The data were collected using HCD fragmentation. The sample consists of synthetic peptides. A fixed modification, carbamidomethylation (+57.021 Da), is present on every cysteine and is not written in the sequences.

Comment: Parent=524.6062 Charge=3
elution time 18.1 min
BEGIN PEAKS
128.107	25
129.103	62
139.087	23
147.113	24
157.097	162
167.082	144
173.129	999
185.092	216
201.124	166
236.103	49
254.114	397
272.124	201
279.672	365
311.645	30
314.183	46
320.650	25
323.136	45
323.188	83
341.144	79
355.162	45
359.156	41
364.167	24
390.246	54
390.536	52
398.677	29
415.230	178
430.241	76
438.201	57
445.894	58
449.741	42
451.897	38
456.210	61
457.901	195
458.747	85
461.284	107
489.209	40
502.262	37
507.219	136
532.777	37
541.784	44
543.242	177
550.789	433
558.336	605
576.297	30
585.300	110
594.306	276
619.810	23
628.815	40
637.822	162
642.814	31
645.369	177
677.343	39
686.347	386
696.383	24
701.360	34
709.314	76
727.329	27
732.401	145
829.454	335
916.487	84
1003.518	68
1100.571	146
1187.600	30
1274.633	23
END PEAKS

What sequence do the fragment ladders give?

Precursor record: m/z 524.6062 | charge 3+ | neutral mass 1570.797 Da.

y series, reading in from the C-terminus, initial value water plus a proton (19.018):
y1 147.113: +128.095 = K
y3 390.246: +243.133 = tentatively D + K, or R + S, order unknown
y4 461.284: +71.038 = A
y5 558.336: +97.052 = P
y6 645.369: +87.033 = S
y7 732.401: +87.032 = S
y8 829.454: +97.053 = P
y9 916.487: +87.033 = S
y10 1003.518: +87.031 = S
y11 1100.571: +97.053 = P
y12 1187.600: +87.029 = S
y13 1274.633: +87.033 = S
What remains between the final y ion and the whole peptide (MH+)? 297.17 = unidentified residues

Combined: [297.17 Da]SSPSSPSSPA[243.133 Da]K. These steps give only the mass of each gap.

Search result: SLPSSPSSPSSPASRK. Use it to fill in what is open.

SLP weighs 297.169, for the gap of 297.17.
SR weighs 243.133, for the gap of 243.133.
Calculated mass 1570.795 Da; observed 1570.797 Da.

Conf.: almost certain, 99%
Ions assigned: {"129.103": "y(1)-H2O", "147.113": "y(1)", "157.097": "internal PS-CO", "167.082": "internal PS-H2O", "173.129": "a(2)", "185.092": "internal PS", "201.124": "b(2)", "254.114": "internal PSS-H2O", "272.124": "internal PSS", "279.672": "y(5)^2", "314.183": "y(6)-H2O^2", "323.188": "y(6)^2", "359.156": "internal SSPS", "390.246": "y(3)", "415.230": "y(8)^2", "449.741": "y(9)-H2O^2", "456.210": "internal PSSPS", "457.901": "y(14)^3", "458.747": "y(9)^2", "461.284": "y(4)", "502.262": "y(10)^2", "541.784": "y(11)-H2O^2", "543.242": "internal PSSPSS", "550.789": "y(11)^2", "558.336": "y(5)", "585.300": "y(12)-H2O^2", "594.306": "y(12)^2", "628.815": "y(13)-H2O^2", "637.822": "y(13)^2", "645.369": "y(6)", "677.343": "y(14)-H2O^2", "686.347": "y(14)^2", "732.401": "y(7)", "829.454": "y(8)", "916.487": "y(9)", "1003.518": "y(10)", "1100.571": "y(11)", "1187.600": "y(12)", "1274.633": "y(13)"}